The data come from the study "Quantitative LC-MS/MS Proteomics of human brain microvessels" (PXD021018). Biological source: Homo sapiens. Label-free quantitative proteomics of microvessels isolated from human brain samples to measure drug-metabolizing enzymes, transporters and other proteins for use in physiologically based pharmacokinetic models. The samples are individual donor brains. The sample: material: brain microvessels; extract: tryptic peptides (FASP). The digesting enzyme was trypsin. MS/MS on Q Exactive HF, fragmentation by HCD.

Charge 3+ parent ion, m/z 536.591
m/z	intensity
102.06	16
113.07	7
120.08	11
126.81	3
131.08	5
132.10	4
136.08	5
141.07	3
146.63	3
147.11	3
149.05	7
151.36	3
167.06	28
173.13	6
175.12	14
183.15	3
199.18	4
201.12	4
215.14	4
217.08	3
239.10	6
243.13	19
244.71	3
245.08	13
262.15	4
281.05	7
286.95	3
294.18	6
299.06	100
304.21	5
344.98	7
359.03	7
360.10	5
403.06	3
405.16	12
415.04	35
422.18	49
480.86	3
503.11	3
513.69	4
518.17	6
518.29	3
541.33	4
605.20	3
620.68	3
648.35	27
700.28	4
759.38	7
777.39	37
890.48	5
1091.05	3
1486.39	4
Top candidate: GTDEDSLIEIIC(+57.02)SR - 99%
PTMs: carbamidomethylation on C12; Elemental formula: C65H110N18O27S; Termini: one end was not made by the enzyme
Annotated peaks: y3 422.18; y6 777.39; y5 648.35; imm E 102.06; y1 175.12; y3-NH3 405.16; y6-H2O 759.38; b5 518.17; a2 131.08; internal-DED 360.10; y7 890.48; b7-H2O 700.28; y2 262.15; b6 605.20; b2-H2O 141.07